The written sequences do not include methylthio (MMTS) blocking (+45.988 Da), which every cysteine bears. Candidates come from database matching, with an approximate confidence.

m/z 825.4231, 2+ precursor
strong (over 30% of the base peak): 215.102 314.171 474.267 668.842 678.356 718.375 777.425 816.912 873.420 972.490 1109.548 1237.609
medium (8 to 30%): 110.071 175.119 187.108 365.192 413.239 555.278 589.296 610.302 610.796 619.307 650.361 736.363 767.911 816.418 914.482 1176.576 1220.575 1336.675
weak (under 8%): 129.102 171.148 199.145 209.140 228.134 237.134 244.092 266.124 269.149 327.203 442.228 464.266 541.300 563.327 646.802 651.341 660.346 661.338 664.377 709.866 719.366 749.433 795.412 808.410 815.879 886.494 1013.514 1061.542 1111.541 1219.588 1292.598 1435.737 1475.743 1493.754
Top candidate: DVVVQHVHFDGLER (prob. 0.99)
Modifications: none
Theoretical neutral mass: 1648.8322 Da
Precursor mass error: -0.3 ppm
Bond coverage: 11 of 13
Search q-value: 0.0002
Organism: Rattus norvegicus
Neutral mass: 1648.832 Da
Order not fixed by the main ion series: G11-E13
Matched peaks: 873.420 -> y7+; 1109.548 -> y9+; 314.171 -> b3+; 474.267 -> y4+; 972.490 -> y8+; 215.102 -> b2+; 1237.609 -> y10+; 668.842 -> y11++; 678.356 -> b6+; 777.425 -> b7+; 816.912 -> precursor-NH3++; 718.375 -> y12++; 555.278 -> y9++; 736.363 -> y6+; 610.796 -> y10-NH3++; 413.239 -> b4+; 1336.675 -> y11+; 175.119 -> y1+; 1176.576 -> b10+; 619.307 -> y10++; 767.911 -> y13++; 610.302 -> y10-H2O++; 187.108 -> a2+; 816.418 -> precursor-H2O++; 589.296 -> y5+; 110.071 -> imm(H); 914.482 -> b8+; 1220.575 -> y10-NH3+; 650.361 -> a6+; 365.192 -> int. VQH; 237.134 -> int. HV; 541.300 -> b5+; 749.433 -> a7+; 199.145 -> int. VV; 228.134 -> int. VQ; 1435.737 -> y12+; 660.346 -> b6-H2O+; 327.203 -> int. VVQ; 209.140 -> int. HV-CO; 709.866 -> y12-NH3++; 171.148 -> int. VV-CO; 1219.588 -> y10-H2O+; 266.124 -> int. QH; 886.494 -> a8+

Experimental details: The sample under study is from Rattus norvegicus. Sample details: strain: BXH6 recombinant inbred; material: liver; genotype: wild type. Peptides were produced with trypsin as the protease. Precursors were fragmented using HCD; instrument: Orbitrap Exploris 480.